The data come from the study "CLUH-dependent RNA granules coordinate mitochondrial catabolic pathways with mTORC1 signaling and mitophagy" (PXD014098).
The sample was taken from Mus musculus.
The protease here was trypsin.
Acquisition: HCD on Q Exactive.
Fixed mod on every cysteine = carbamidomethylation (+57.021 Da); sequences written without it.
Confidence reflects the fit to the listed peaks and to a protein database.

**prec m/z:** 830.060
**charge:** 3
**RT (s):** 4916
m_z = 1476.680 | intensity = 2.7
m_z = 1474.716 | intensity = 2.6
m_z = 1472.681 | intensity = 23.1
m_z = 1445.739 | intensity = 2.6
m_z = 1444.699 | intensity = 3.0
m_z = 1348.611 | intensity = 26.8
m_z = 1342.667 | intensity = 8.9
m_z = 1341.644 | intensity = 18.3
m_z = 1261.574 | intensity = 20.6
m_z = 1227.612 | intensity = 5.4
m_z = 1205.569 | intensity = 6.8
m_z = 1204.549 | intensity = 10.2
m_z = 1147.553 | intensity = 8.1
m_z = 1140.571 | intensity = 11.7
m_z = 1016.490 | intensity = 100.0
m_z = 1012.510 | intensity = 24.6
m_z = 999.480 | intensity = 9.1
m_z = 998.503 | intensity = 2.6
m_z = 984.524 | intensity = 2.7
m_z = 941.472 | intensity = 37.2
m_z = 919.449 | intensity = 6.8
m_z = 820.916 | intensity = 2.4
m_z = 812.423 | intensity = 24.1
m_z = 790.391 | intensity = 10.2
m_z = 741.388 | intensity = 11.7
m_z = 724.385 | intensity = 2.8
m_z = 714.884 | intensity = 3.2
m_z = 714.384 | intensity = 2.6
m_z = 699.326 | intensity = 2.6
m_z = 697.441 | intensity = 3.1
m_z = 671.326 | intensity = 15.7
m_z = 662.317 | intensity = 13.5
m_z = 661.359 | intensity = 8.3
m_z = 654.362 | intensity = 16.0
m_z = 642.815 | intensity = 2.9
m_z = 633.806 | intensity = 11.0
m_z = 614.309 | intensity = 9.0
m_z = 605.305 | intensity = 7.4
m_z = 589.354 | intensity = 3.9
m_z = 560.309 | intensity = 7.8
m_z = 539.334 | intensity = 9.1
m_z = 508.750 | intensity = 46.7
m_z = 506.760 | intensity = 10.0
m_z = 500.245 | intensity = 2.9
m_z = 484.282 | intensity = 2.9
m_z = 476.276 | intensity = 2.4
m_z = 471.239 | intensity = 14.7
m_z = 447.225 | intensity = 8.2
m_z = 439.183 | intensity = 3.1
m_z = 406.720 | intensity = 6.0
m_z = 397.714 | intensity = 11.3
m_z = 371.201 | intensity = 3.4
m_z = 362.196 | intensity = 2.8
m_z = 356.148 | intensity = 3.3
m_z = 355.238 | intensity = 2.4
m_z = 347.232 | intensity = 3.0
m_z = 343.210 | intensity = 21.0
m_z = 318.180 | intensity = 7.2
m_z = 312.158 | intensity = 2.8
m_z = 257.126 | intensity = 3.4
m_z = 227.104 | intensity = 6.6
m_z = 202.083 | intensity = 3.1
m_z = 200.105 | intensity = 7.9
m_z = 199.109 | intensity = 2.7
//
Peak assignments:
int PE-CO 199.11
int AQ 200.11
int SGG 202.08
int PE 227.10
int PVD 312.16
y3 318.18
b3 343.21
int PEE 356.15
b7-H2O 2+ 362.20
b7 2+ 371.20
b8-H2O 2+ 397.71
b8 2+ 406.72
y4 447.23
b9 2+ 471.24
b10 2+ 506.76
y9 2+ 508.75
b5 539.33
y5 560.31
b12-H2O 2+ 605.31
b12 2+ 614.31
b13-H2O 2+ 633.81
b13 2+ 642.82
b6 654.36
y6 661.36
b14-H2O 2+ 662.32
b14 2+ 671.33
int PEETLE 699.33
b7 741.39
y7 790.39
b8 812.42
y8 919.45
b9 941.47
y9-NH3 999.48
b10 1012.51
y9 1016.49
b11 1140.57
y11 1204.55
b12 1227.61
y12 1261.57
b14 1341.64
y13 1348.61
a15 1444.70
b15 1472.68
y14 1476.68
Putative peptide: RSVPVDSAEAQSGGMPEETLENGK (0.99)
PTMs: none
Calculated monoisotopic mass: 2487.1547 Da
Matched intensity: 89%
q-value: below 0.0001
Protein: ATP-dependent RNA helicase DDX18 (Ddx18, Q8K363)
Location: 59-82
Protein's organism: Mus musculus
Order taken from the database: R1-V3, P4-V5, N22-K24